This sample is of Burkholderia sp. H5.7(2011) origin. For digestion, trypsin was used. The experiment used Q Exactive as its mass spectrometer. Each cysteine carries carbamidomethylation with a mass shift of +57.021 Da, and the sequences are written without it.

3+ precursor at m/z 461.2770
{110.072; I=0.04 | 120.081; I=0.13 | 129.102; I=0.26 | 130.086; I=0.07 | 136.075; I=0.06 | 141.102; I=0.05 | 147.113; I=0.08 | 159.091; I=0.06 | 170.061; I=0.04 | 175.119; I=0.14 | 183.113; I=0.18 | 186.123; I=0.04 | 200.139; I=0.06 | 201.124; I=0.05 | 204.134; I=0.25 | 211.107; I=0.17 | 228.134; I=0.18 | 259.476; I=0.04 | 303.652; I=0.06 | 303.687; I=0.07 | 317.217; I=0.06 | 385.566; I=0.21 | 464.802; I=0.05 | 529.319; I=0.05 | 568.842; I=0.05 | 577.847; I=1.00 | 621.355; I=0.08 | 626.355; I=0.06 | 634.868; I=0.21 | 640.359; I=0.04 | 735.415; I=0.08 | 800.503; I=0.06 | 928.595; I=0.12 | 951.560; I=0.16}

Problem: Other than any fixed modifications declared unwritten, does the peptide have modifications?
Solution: No, none.

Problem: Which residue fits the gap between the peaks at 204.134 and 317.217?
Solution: Gap of 113.083 observed, consistent with residue mass 113.084 for leucine or isoleucine (L/I).

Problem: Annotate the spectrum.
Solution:
| m/z | ion |
|---|---|
| 147.113 | y1 |
| 204.134 | y2 |
| 317.217 | y3 |
| 800.503 | y7 |
| 928.595 | y8 |
| 464.802 | y8++ |
| 529.319 | y9++ |
| 577.847 | y10++ |
| 385.566 | y10+++ |
| 634.868 | y11++ |
| 228.134 | b2 |
| 129.102 | y1-H2O |
| 130.086 | y1-NH3 |
| 186.123 | y2-H2O |
| 568.842 | y10-H2O++ |
| 626.355 | y11-NH3++ |
| 211.107 | b2-NH3 |
| 200.139 | a2 |

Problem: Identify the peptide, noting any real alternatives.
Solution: INPEKIRDVIGK (confident)